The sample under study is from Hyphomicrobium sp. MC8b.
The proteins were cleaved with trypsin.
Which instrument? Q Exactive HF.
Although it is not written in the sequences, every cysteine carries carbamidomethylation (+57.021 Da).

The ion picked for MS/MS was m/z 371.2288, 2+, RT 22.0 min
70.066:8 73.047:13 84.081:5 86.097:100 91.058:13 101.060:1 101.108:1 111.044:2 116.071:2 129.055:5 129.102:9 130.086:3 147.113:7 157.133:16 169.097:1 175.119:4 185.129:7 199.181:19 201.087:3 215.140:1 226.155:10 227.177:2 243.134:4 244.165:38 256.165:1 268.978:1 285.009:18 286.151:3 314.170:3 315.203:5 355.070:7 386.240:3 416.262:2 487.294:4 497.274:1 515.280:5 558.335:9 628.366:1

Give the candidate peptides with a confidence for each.
LLEAAPK
Reliability: secure, 99%
Other contenders: none found

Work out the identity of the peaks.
[(70.066, "P immonium"), (84.081, "K-NH3 immonium"), (86.097, "L/I immonium"), (101.108, "K immonium"), (129.102, "y1-H2O"), (130.086, "y1-NH3"), (147.113, "y1"), (169.097, "internal-AP"), (199.181, "a2"), (201.087, "internal-EA"), (215.140, "internal-LE-CO"), (226.155, "y2-H2O"), (227.177, "b2"), (243.134, "internal-LE"), (244.165, "y2"), (314.170, "internal-LEA"), (315.203, "y3"), (386.240, "y4"), (497.274, "y5-H2O"), (515.280, "y5"), (628.366, "y6")]